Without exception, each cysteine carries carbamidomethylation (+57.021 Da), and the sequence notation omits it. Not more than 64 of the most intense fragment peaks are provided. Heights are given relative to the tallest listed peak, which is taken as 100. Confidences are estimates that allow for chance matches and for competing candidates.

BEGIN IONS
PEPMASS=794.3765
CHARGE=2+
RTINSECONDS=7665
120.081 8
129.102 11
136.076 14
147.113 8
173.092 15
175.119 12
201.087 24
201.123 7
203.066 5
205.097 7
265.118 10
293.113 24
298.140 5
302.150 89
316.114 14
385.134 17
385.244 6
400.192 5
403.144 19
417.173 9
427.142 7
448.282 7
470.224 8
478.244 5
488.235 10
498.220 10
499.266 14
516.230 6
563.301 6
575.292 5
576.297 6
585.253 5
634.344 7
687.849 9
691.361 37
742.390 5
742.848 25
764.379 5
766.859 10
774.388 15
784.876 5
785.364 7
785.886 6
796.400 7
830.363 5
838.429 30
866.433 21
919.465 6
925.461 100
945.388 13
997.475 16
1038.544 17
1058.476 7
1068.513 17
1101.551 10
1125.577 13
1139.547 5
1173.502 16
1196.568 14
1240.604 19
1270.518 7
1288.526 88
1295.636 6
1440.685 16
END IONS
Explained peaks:
- 175.119: y1
- 866.433: y8
- 997.475: y9
- 1068.513: y10
- 1139.547: y11
- 1196.568: y12
- 1295.636: y13
- 293.113: b2
- 265.118: a2
- 785.364: p-H2O++
- 136.076: imm Y
Peptide matches:
#1 YEVGAAMAPYSSVSR (99%)
Modified residues: none | Chemical formula: C69H106N18O23S | Calculated monoisotopic mass: 1586.7399 Da | Precursor error: -0.9 ppm | Intensity explained: 15% | Precursor neutral mass: 1586.738 Da | Stretches of unproven order: Y1-E2, A8-S14
Probably mixed in: SRPTASDDDLDDPW/2 at m/z 795.34, with y1 205.097, y2 302.150, y3 417.173, b8 830.363, b9 945.388, b10 1058.476, b11 1173.502, b12 1288.526

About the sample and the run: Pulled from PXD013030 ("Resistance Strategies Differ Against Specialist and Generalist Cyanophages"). The sample: organism: Synechococcus; treatment: uninfected. The proteins were cleaved with trypsin. The fragmentation method was HCD, and the measurements were made on Q Exactive.